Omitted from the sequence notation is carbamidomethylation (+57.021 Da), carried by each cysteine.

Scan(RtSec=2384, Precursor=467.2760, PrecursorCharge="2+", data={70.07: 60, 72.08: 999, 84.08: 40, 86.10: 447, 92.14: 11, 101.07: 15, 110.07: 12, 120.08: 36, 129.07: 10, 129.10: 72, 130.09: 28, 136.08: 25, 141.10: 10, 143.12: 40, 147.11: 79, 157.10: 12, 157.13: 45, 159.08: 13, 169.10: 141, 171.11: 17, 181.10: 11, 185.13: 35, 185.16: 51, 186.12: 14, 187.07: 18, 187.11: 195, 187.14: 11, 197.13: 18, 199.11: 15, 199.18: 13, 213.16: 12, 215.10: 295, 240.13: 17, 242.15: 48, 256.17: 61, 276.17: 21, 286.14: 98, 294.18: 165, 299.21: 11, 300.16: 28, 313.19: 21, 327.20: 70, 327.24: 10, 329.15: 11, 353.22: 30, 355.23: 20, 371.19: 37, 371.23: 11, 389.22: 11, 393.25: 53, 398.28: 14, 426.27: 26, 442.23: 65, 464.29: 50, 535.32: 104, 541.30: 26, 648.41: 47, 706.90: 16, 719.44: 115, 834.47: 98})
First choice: VDALAAVFK
Match confidence: 0.99
Mods: none; Chemical formula: C44H72N10O12; Theoretical neutral mass: 932.5331 Da; Matched intensity: 84%; Bond coverage: 8 of 8; Source protein: GTP-dependent nucleic acid-binding protein EngD (COPRO5265_1291, B5Y9Z6); Position in protein: 44-52; Protein's organism: Coprothermobacter proteolyticus; Order taken from the database: none
Identified fragments: 147.11 = y1 | 294.18 = y2 | 393.25 = y3 | 464.29 = y4 | 535.32 = y5 | 648.41 = y6 | 719.44 = y7 | 834.47 = y8 | 215.10 = b2 | 286.14 = b3 | 541.30 = b6 | 129.10 = y1-H2O | 130.09 = y1-NH3 | 276.17 = y2-H2O | 187.11 = a2 | 143.12 = internal-AV-CO | 157.13 = internal-AL-CO | 159.08 = internal-DA-CO | 171.11 = internal-AV | 185.13 = internal-AL | 187.07 = internal-DA | 242.15 = internal-AAV | 256.17 = internal-ALA | 300.16 = internal-DAL | 327.20 = internal-ALAA | 355.23 = internal-LAAV | 371.19 = internal-DALA | 389.22 = internal-AAVF | 72.08 = Imm-V | 84.08 = Imm-K-NH3 | 86.10 = Imm-L/I | 120.08 = Imm-F

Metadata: Recorded for this sample: organism: SEM1b microbial consortium (Ruminiclostridium thermocellum, Coprothermobacter proteolyticus, Methanothermobacter thermautotrophicus and others); material: cells from culture; medium: spruce cellulose medium; time: 23 h. Digestion enzyme: trypsin. Spectra were acquired by HCD fragmentation; the instrument was Q Exactive.